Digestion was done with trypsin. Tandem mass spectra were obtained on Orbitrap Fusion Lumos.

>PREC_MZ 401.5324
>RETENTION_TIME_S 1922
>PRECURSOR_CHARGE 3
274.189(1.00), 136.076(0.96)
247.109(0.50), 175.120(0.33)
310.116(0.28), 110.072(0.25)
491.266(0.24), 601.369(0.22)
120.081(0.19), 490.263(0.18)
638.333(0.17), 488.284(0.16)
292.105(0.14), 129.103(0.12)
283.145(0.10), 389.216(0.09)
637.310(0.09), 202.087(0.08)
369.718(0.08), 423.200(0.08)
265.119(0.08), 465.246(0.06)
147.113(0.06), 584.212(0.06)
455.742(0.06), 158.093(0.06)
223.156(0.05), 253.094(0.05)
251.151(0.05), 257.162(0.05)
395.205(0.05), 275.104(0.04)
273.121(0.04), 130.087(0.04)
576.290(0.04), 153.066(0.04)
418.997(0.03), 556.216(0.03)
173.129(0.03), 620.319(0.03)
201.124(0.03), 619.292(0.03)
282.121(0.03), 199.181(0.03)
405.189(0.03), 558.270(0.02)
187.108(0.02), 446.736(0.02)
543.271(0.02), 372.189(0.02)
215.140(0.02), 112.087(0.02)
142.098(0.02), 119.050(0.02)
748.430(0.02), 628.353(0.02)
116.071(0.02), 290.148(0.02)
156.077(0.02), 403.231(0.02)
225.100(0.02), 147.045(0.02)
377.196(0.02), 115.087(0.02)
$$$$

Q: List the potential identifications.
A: {"EYGDHLVN(+0.98)VR": "99%"}

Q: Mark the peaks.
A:
y1 175.120
y2 274.189
y3 389.216
y4 488.284
y5 601.369
y6^2+ 369.718
y8^2+ 455.742
y1-NH3 158.093
y2-NH3 257.162
y3-NH3 372.189
y8-H2O^2+ 446.736
b2-H2O 275.104
b5-H2O 584.212
a2 265.119
int. HL-CO 223.156
int. DH-CO 225.100
int. HL 251.151
int. DH 253.094
int. GDH 310.116
int. GDHL 423.200
int. DHLV 465.246
H immonium 110.072
R-NH3 immonium 112.087
Y immonium 136.076

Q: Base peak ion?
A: The ion observed at m/z 274.189 is y2. It represents the last 2 residues (VR), charge 1+.

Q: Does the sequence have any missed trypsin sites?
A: Zero missed sites.

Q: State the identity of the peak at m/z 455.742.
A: mz=455.742; ion=y8^2+; description=the last 8 residues (GDHLVNVR), charge 2+